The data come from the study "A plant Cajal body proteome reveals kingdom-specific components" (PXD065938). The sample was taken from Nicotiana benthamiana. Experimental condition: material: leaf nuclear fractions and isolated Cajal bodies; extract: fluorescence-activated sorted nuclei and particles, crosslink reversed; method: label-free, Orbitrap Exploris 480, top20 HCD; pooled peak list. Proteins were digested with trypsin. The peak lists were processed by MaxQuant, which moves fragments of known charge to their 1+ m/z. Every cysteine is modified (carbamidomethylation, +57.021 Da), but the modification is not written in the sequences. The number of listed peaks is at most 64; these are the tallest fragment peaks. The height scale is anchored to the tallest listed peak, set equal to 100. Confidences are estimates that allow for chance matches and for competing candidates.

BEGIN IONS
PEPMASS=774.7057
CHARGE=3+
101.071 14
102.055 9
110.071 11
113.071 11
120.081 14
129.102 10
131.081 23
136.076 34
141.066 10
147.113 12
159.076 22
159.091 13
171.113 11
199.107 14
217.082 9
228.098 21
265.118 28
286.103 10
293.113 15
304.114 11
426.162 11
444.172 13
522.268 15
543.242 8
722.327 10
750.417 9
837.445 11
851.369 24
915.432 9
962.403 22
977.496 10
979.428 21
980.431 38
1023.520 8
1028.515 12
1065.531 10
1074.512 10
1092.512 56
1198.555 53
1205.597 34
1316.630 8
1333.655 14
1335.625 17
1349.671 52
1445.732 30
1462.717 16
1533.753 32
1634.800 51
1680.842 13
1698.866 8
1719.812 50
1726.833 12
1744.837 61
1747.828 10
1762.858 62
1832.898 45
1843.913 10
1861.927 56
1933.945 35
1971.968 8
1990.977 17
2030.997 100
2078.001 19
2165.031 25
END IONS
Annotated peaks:
immonium Q: 101.071
immonium E: 102.055
immonium H: 110.071
immonium F: 120.081
y1-H2O: 129.102
a2: 131.081
b2-H2O: 141.066
y1: 147.113
b2: 159.076
b3-H2O: 228.098
internal SSE-H2O: 286.103
internal SSE: 304.114
b5-H2O: 444.172
b6-H2O: 543.242
y6: 722.327
y7: 851.369
y8-CH4SO: 915.432
y8-NH3: 962.403
y8: 979.428
y9-CH4SO: 1028.515
y9: 1092.512
y10: 1205.597
y11-NH3: 1316.630
y11: 1333.655
y15-NH3: 1744.837
y17-H2O: 1971.968
Peptide candidates: {"GTSSEVQTAQQLIQEFM[+15.9949]GSHK": "90%"}
Chemical formula: C97H156N28O36S
Mass error: -0.2 ppm
Neutral mass: 2321.095 Da
Residues the ladder does not order: G1-T2, S3-Q10, F16-H20